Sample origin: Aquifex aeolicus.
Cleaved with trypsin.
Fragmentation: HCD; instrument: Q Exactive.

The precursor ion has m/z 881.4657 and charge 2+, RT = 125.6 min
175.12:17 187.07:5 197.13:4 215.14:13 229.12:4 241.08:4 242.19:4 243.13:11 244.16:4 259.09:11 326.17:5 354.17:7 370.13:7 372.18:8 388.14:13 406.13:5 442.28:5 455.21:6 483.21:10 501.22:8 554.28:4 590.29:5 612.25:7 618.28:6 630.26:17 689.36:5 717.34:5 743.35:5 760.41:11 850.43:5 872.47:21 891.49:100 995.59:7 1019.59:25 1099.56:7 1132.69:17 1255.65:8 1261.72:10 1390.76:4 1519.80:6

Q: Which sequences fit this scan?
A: EIEEELKPYTEILR
Confidence in the match: confident

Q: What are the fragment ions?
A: y1 +R at 175.12 | y7 at 891.49 | y8 +K at 1019.59 | y9 +L at 1132.69 | y10 +E at 1261.72 | y11 +E at 1390.76 | y12 +E at 1519.80 | y12++ at 760.41 | b2 +EI at 243.13 | b3 +E at 372.18 | b4 +E at 501.22 | b5 +E at 630.26 | b6 +L at 743.35 | b3-H2O at 354.17 | b4-H2O at 483.21 | b5-H2O at 612.25 | a2 at 215.14 | precursor-H2O++ at 872.47 | int EE-H2O at 241.08 | int LK at 242.19 | int EE at 259.09 | int EEE-H2O at 370.13 | int EEE at 388.14